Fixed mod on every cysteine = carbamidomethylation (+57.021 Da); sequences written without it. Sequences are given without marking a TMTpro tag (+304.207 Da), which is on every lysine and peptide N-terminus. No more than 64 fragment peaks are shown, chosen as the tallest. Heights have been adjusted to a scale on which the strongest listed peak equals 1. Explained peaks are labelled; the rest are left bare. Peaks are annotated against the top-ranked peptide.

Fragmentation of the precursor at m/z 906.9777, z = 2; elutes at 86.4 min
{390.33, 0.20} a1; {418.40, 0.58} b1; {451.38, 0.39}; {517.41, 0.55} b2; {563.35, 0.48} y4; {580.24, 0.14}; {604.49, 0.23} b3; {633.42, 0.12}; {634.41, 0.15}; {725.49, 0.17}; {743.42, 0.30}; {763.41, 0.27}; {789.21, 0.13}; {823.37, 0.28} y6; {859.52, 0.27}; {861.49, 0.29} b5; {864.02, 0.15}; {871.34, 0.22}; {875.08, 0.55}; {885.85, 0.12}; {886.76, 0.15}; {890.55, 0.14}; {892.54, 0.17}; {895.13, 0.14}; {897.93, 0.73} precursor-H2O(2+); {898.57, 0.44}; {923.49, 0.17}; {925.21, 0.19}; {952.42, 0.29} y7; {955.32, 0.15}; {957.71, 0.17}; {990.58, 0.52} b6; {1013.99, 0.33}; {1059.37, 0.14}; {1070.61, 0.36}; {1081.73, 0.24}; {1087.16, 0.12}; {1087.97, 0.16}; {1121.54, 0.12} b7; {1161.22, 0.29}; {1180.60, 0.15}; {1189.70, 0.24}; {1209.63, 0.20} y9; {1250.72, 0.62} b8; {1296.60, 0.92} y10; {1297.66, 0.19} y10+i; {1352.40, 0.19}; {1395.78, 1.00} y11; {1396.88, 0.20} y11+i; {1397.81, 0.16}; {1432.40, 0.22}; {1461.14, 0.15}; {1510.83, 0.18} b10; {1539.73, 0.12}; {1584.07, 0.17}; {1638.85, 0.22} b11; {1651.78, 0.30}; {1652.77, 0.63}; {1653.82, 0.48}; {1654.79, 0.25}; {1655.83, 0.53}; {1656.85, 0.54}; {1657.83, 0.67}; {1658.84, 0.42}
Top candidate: LVSQEEMEFIQR [firm]
PTMs: only the fixed ones
Explained intensity: 40%
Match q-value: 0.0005
Protein match: Alpha-ketoglutarate dehydrogenase component 4 (KGD4, P82909)
Protein positions: 88-99
Organism: Homo sapiens
Precursor neutral mass: 1811.941 Da
Residues the ladder does not order: Q4-E5, F9-I10

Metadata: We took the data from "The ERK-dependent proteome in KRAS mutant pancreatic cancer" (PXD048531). This sample is of Homo sapiens origin. Urea lysis, reduction/alkylation, LysC/trypsin digestion, TMTpro 16-plex labelling, high-pH RP fractionation (24 proteome fractions; Fe-NTA then TiO2 phosphoenrichment), nanoLC C18 120 min on Orbitrap Fusion Lumos, SPS-MS3 for proteome, HCD MS2 for phosphoproteome. Conditions of this sample: material: cultured cells; health: pancreatic ductal adenocarcinoma (KRAS mutant); extract: total peptides (global proteome); multiplexed conditions: SCH772984 1 uM vs vehicle (DMSO), 1 h and 24 h; fraction: 15. Proteins were cut into peptides with trypsin. Data were collected with CID fragmentation on Orbitrap Fusion Lumos. Fragment tolerance: 0.5 m/z.